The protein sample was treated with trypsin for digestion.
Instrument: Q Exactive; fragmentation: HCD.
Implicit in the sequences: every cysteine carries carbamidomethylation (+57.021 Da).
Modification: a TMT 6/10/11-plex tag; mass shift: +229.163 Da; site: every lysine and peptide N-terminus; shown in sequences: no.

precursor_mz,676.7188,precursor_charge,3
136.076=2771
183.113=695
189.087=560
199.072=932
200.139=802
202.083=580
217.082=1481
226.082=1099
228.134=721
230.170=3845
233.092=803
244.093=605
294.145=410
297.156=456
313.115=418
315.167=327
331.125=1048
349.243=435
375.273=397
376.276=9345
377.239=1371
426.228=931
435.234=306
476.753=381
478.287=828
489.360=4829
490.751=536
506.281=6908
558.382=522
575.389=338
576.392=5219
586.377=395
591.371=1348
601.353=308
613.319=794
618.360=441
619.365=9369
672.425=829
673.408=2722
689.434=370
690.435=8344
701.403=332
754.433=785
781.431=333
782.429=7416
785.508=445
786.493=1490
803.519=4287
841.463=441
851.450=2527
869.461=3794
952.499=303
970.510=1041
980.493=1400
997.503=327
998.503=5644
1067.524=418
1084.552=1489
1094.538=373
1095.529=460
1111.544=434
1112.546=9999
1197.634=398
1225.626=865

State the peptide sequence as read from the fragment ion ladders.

For precursor m/z 676.7188 and charge 3+: neutral mass 2027.135 Da.

y ladder as read from the C-terminus, with water plus a proton (19.018) as the base:
y1 376.276: +357.258 = K(+229.16)
y2 489.360: +113.084 = L/I
y3 576.392: +87.032 = S
y4 690.435: +114.043 = N
y5 803.519: +113.084 = L/I
Subtracting the last y ion from MH+: 1224.62 = an unread stretch

b ions read from the N-terminal end; the starting point is a proton (1.007):
b1 377.239: +376.232 = F with the terminal +229.16
b2 506.281: +129.042 = E
b3 619.365: +113.084 = L/I
b4 782.429: +163.064 = Y
b5 869.461: +87.032 = S
b6 998.503: +129.042 = E
b7 1112.546: +114.043 = N
b8 1225.626: +113.080 = L/I

The matched peptide is FEIYSENILNSLK, calculated mass 2027.134 Da. The masses do not tell L from I, so that choice is not read from the ladders.

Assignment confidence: confident
Assignments: y1 = 376.276 | y2 = 489.360 | y3 = 576.392 | y4 = 690.435 | y5 = 803.519 | b1 = 377.239 | b2 = 506.281 | b3 = 619.365 | b4 = 782.429 | b5 = 869.461 | b6 = 998.503 | b7 = 1112.546 | b8 = 1225.626 | y3-H2O = 558.382 | y4-H2O = 672.425 | y4-NH3 = 673.408 | y5-H2O = 785.508 | y5-NH3 = 786.493 | b3-H2O = 601.353 | b5-H2O = 851.450 | b6-H2O = 980.493 | b7-H2O = 1094.538 | b7-NH3 = 1095.529 | a1 = 349.243 | a2 = 478.287 | a3 = 591.371 | a4 = 754.433 | a5 = 841.463 | a6 = 970.510 | a7 = 1084.552 | a8 = 1197.634 | SE-CO internal = 189.087 | SE-H2O internal = 199.072 | NI-CO internal = 200.139 | NS internal = 202.083 | SE internal = 217.082 | EN-H2O internal = 226.082 | NI internal = 228.134 | EN internal = 244.093 | LNS-H2O internal = 297.156 | SEN-H2O internal = 313.115 | LNS internal = 315.167 | SEN internal = 331.125 | imm(Y) = 136.076 | whole tag = 230.170